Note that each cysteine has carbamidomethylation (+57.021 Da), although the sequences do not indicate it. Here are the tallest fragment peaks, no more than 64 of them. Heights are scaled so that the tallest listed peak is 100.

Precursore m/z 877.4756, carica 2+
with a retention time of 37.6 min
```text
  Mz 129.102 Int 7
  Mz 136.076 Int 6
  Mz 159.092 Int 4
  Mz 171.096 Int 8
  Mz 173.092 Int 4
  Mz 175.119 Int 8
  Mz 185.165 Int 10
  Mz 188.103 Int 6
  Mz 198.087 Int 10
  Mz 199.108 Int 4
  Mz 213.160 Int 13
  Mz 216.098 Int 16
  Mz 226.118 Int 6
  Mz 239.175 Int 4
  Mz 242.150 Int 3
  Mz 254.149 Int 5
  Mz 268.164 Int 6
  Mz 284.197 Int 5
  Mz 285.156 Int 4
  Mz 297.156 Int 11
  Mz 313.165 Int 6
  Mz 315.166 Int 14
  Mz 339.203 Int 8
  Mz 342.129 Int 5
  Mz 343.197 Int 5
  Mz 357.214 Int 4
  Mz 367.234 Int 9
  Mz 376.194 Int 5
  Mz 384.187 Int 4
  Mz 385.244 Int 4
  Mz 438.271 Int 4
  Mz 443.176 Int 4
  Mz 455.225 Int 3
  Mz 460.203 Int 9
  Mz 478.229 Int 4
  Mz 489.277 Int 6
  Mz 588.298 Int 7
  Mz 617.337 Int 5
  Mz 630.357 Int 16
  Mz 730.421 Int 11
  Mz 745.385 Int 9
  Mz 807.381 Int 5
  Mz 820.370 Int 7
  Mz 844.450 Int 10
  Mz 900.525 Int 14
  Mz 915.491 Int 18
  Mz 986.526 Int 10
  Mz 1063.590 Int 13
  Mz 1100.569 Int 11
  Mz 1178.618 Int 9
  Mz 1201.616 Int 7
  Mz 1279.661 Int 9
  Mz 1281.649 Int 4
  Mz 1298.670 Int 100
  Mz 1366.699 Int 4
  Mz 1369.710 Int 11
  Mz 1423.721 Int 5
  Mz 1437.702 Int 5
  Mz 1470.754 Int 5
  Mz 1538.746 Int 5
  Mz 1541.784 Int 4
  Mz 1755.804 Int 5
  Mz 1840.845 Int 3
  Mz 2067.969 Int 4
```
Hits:
1. VLATAPTNAAVDNIVER - 99%
Modifications: none
Molecular formula: C75H128N22O26
Calculated mass: 1752.9370 Da
Bonds covered: 12 of 16
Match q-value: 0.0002
Measured neutral mass: 1752.937 Da
Order taken from the database: V1-L2, N13-E16
Annotated peaks:
- 175.119: y1+
- 630.357: y5+
- 745.385: y6+
- 844.450: y7+
- 915.491: y8+
- 986.526: y9+
- 1100.569: y10+
- 1201.616: y11+
- 1298.670: y12+
- 1369.710: y13+
- 1470.754: y14+
- 1541.784: y15+
- 213.160: b2+
- 284.197: b3+
- 385.244: b4+
- 1281.649: y12-NH3+
- 367.234: b4-H2O+
- 438.271: b5-H2O+
- 185.165: a2+
- 173.092: int(AT)
- 188.103: int(TN-CO)
- 198.087: int(TN-H2O)
- 199.108: int(PT)
- 216.098: int(TN)
- 242.150: int(AAV)
- 357.214: int(LATA)
- 384.187: int(APTN)
- 455.225: int(PTNAA)

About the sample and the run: Sample details: organism: Physcomitrella patens. The protease here was trypsin. Spectra from Q Exactive.